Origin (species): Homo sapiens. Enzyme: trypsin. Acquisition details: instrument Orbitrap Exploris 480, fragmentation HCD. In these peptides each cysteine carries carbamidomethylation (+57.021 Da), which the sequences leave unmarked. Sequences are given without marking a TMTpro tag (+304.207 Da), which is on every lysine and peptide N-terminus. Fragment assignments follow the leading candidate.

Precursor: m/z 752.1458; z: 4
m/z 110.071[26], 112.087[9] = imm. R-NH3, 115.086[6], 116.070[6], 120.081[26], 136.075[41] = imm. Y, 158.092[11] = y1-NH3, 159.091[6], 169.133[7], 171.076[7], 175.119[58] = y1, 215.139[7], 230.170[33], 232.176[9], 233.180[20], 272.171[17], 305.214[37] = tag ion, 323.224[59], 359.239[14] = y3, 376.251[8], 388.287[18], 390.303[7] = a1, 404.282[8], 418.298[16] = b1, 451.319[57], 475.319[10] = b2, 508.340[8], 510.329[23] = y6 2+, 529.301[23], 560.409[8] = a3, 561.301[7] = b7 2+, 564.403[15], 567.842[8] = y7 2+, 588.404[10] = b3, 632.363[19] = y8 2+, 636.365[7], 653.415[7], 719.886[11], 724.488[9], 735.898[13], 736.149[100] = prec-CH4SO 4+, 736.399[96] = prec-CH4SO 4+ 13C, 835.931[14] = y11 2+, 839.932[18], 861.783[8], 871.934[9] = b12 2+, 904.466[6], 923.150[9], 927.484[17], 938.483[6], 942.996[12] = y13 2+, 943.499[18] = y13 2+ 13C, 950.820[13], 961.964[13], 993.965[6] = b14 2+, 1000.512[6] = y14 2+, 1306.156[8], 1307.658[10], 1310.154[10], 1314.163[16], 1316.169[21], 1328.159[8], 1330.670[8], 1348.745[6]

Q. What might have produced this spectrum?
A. LGLM[+15.9949]RDDTIYEDEDVKEAIR
Confidence: 0.99

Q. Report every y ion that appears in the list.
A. y1, y3, y6, y7, y8, y11, y13 and y14.

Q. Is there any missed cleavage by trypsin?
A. The count is 2, after R5 and K16.